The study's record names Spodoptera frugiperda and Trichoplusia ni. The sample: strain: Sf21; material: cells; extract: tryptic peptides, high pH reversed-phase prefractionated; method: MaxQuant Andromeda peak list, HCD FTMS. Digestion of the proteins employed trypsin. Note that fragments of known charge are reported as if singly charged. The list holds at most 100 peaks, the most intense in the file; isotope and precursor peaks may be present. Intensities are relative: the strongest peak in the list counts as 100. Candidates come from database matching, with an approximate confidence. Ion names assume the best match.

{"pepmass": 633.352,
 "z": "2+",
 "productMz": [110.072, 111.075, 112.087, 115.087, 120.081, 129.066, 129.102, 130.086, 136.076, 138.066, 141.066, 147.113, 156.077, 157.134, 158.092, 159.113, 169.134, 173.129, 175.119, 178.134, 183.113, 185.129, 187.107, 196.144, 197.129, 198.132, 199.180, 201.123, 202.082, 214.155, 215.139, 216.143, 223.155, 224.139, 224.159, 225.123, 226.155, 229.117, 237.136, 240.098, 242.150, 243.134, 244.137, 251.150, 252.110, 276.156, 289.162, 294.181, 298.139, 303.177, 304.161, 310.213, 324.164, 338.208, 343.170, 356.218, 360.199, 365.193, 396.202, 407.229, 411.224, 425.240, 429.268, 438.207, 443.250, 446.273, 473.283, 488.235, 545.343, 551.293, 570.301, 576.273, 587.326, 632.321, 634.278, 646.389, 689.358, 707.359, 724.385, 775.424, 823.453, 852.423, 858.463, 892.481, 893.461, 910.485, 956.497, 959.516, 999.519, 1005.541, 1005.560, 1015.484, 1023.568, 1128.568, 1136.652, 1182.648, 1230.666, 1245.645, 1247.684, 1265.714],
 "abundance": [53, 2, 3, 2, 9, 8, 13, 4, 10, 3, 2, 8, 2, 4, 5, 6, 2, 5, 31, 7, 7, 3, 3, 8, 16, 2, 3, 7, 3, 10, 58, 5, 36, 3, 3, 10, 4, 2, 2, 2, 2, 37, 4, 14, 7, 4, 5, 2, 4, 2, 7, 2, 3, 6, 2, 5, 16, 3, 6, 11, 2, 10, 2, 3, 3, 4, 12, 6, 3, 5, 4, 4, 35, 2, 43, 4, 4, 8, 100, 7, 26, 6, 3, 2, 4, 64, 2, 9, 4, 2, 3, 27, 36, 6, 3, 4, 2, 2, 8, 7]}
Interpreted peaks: 175.119 (y1) | 303.177 (y2) | 360.199 (y3) | 473.283 (y4) | 587.326 (y5) | 724.385 (y6) | 823.453 (y7) | 910.485 (y8) | 1023.568 (y9) | 1136.652 (y10) | 243.134 (b2) | 356.218 (b3) | 443.250 (b4) | 158.092 (y1-NH3) | 343.170 (y3-NH3) | 570.301 (y5-NH3) | 707.359 (y6-NH3) | 892.481 (y8-H2O) | 893.461 (y8-NH3) | 1005.560 (y9-H2O) | 225.123 (b2-H2O) | 338.208 (b3-H2O) | 425.240 (b4-H2O) | 215.139 (a2) | 159.113 (int. SV-CO) | 173.129 (int. LS-CO) | 183.113 (int. LS-H2O) | 187.107 (int. SV) | 201.123 (int. LS) | 237.136 (int. VH) | 252.110 (int. HN) | 324.164 (int. SVH) | 365.193 (int. HNI) | 438.207 (int. SVHN) | 110.072 (imm H) | 112.087 (imm R-NH3) | 111.075 (imm H isotope) | 216.143 (a2 isotope) | 244.137 (b2 isotope)
Sequence: ELLSVHNIGQR (near certain)
PTMs: none
Explained intensity: 60%
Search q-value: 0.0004
Precursor neutral mass: 1264.689 Da